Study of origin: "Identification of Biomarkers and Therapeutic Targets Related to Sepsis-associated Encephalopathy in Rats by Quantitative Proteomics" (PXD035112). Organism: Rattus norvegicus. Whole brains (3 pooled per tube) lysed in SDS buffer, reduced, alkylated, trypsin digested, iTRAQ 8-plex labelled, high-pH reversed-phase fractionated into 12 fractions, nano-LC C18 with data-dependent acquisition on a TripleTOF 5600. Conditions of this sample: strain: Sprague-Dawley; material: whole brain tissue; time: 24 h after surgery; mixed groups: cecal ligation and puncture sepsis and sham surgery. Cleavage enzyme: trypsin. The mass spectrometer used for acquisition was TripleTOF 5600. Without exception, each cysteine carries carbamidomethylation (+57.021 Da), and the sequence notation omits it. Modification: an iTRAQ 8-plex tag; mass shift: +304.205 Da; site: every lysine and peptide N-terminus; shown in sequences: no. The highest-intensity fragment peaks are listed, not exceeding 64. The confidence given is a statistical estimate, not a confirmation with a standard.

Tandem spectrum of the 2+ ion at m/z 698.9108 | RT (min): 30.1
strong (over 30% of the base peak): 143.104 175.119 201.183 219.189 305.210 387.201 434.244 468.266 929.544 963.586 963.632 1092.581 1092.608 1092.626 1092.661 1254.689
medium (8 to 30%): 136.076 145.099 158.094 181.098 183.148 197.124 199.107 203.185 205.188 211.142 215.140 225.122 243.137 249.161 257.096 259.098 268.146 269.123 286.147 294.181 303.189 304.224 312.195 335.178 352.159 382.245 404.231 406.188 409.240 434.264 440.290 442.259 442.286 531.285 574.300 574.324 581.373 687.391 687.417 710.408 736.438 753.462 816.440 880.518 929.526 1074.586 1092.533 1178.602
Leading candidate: YLELGITQR
Reliability: 98%
Alternative assignments: none found
Modifications: only the fixed ones; Calculated monoisotopic mass: 1395.8029 Da; Precursor mass error: +3.0 ppm; Share of listed intensity explained: 16%; Backbone bonds with an ion: 6 of 8; Precursor neutral mass: 1395.807 Da; Residues the ladder does not order: L2-E3, T7-Q8
Marked peaks: 136.076 [imm(Y)], 158.094 [y1-NH3], 175.119 [y1], 286.147 [y2-NH3], 387.201 [y3-NH3], 404.231 [y3], 574.324 [y5], 687.417 [y6], 710.408 [b3], 880.518 [b5], 929.544 [y8]